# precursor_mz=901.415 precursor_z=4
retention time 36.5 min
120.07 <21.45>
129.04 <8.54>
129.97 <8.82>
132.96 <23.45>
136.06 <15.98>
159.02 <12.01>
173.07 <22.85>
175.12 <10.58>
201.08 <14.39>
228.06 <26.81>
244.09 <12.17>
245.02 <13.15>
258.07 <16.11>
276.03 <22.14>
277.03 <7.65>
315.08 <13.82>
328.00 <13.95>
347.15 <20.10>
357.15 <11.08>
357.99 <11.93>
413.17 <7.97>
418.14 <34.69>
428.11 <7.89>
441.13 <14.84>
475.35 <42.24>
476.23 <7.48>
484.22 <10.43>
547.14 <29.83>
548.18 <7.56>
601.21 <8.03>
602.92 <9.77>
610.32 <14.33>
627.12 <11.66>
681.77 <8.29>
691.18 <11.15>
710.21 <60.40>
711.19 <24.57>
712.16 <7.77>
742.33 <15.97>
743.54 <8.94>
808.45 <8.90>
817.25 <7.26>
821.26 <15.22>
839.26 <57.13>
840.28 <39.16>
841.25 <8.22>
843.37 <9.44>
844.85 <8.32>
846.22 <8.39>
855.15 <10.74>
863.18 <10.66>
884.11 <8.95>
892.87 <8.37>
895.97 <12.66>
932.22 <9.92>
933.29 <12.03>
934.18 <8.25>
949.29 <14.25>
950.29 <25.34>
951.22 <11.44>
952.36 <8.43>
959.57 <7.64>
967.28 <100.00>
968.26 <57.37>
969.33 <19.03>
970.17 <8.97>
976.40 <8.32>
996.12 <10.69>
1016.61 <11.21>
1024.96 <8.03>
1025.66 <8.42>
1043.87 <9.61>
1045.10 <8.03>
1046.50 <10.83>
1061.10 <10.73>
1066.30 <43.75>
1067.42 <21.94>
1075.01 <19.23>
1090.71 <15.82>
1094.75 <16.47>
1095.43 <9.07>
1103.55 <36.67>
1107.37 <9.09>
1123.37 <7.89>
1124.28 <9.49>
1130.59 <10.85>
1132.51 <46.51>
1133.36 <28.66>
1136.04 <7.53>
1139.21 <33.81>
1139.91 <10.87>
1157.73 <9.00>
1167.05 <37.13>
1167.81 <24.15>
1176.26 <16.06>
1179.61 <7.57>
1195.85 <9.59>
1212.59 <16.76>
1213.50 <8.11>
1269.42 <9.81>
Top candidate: EDIFKDDLNELDESRETVDC(cam)LVQEYEAATR - 0.99
Modifications: carbamidomethylation on C20
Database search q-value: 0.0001
Taxon: Drosophila melanogaster
Measured neutral mass: 3601.631 Da
Order taken from the database: E1-D2, F4-D7, N9-E10, D12-V18
What each peak is:
175.12  y1
276.03  y2
347.15  y3
418.14  y4
547.14  y5
710.21  y6
839.26  y7
967.28  y8
484.22  y8^2+
1066.30  y9
1179.61  y10
1136.04  y19^2+
245.02  b2
357.99  b3
863.18  b7
976.40  b8
610.32  b10^2+
1075.01  b18^2+
1132.51  b19^2+
1212.59  b20^2+
1269.42  b21^2+
258.07  y2-H2O
821.26  y7-H2O
949.29  y8-H2O
950.29  y8-NH3
1123.37  b19-H2O^2+
846.22  b7-NH3 or b21^3+
120.07  imm(F)
136.06  imm(Y)
548.18  y5 isotope
711.19  y6 isotope
840.28  y7 isotope
951.22  y8-NH3 isotope
968.26  y8 isotope
1067.42  y9 isotope

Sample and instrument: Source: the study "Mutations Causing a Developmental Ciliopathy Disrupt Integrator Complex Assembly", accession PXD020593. The study covers Drosophila melanogaster and Homo sapiens. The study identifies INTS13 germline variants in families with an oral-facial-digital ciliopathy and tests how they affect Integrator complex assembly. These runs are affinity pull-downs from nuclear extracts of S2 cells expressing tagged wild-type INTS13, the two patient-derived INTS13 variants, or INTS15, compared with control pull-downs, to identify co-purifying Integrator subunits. Sample conditions: strain: S2. The digesting enzyme was trypsin. Data were collected on Orbitrap Fusion. Expect fragment mass errors of up to 0.5 m/z.